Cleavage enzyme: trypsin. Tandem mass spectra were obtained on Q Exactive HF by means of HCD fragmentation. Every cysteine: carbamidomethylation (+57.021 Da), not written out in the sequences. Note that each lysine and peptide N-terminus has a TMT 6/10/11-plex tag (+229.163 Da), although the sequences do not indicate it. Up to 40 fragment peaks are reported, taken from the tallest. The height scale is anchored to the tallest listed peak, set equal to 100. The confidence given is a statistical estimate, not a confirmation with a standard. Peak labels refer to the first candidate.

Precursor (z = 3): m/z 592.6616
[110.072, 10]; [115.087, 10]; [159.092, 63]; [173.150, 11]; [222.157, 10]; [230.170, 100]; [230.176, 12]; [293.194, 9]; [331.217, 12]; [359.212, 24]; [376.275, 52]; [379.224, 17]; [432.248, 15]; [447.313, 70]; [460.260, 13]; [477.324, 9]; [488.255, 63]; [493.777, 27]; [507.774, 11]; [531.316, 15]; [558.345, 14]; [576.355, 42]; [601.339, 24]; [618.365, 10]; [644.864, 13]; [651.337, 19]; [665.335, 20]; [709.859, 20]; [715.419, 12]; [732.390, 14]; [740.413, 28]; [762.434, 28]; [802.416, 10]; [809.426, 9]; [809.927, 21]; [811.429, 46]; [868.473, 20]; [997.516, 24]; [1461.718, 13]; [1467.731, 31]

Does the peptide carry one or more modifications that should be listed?
None.

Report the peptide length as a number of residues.
10 residues.

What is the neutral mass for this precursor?
Subtract 1.00728 from the m/z and multiply the result by 3: 1774.963 Da.

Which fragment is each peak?
376.275 (y1 +K), 447.313 (y2 +A), 576.355 (y3 +E), 762.434 (y4 +W), 644.864 (y8^2+), 359.212 (b1 +E), 488.255 (b2 +E), 601.339 (b3 +L), 379.224 (b4^2+ +R), 507.774 (b6^2+ +QE), 665.335 (b8^2+ +WE), 558.345 (y3-H2O), 740.413 (b4-NH3), 868.473 (b5-NH3), 997.516 (b6-NH3), 331.217 (a1), 460.260 (a2), 159.092 (imm(W)), 230.170 (whole tag)

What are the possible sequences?
EELRQEWEAK [confident]

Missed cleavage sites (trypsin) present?
1 (after R4).